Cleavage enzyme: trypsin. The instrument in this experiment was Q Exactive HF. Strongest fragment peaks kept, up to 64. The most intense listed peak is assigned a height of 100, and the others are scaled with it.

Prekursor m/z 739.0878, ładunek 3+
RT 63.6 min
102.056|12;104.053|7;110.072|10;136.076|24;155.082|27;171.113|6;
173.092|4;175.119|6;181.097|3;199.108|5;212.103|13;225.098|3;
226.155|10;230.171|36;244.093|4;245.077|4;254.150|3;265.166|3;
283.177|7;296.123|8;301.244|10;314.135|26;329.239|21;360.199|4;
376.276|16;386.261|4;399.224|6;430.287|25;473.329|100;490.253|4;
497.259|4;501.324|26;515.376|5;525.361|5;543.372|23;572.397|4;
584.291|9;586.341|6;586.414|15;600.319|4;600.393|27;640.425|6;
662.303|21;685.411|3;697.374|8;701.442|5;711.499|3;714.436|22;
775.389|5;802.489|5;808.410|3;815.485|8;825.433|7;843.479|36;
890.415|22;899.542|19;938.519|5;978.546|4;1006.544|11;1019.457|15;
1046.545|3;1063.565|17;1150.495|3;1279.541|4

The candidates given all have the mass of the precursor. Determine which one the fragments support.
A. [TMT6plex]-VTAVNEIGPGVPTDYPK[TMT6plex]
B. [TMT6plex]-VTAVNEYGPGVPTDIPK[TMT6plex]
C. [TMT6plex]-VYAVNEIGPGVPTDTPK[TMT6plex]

B. Tally of matched b and y ions: 8 for A, 14 for B and 3 for C.

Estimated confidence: 0.99
Interpreted peaks: y1 (376.276), y2 (473.329), y3 (586.414), y4 (701.442), y5 (802.489), y6 (899.542), b1 (329.239), b2 (430.287), b3 (501.324), b4 (600.393), b5 (714.436), b6 (843.479), b7 (1006.544), b8 (1063.565), b8-NH3 (1046.545), a1 (301.244), a4 (572.397), a6 (815.485), a7 (978.546), int GP (155.082), int AV (171.113), int TA (173.092), int PT-H2O (181.097), int PT (199.108), int GPG (212.103), int NE (244.093), int PGV (254.150), int PTD-H2O (296.123), int PTD (314.135), imm E (102.056), imm Y (136.076), cleaved tag (230.171)